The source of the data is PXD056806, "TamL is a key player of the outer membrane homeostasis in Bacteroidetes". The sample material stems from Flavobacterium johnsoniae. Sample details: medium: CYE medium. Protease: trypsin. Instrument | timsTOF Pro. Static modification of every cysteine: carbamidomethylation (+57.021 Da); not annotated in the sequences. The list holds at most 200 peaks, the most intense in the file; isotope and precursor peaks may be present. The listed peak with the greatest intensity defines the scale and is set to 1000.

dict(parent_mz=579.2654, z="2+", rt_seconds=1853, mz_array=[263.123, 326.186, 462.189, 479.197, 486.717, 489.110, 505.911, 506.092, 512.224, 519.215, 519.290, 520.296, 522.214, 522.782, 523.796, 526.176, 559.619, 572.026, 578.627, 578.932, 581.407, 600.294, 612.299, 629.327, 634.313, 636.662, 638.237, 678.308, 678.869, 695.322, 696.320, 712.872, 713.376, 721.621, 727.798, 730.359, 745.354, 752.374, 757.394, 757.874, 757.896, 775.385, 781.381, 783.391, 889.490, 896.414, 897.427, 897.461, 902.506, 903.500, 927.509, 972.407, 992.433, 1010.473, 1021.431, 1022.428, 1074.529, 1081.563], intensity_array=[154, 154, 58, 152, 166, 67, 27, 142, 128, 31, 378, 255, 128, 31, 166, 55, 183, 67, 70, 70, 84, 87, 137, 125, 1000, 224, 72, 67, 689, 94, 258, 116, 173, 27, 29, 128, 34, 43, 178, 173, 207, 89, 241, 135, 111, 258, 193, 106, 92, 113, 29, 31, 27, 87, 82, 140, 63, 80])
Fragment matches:
ion	m/z
y6	634.313
y5	519.290
y8	896.414
y5 M+1	520.296
y7	781.381
y9	1010.473
y9-H2O	992.433
Assignment: FNDFN[Deamidated]GTVSR
How sure: 99%
Runners-up: none
Calculated monoisotopic mass: 1156.5149 Da
Precursor mass error: +1.2 ppm
Matched intensity: 27%
Backbone bonds with an ion: 5 of 9
Taxon: Flavobacterium johnsoniae
Order not fixed by the main ion series: G6-R10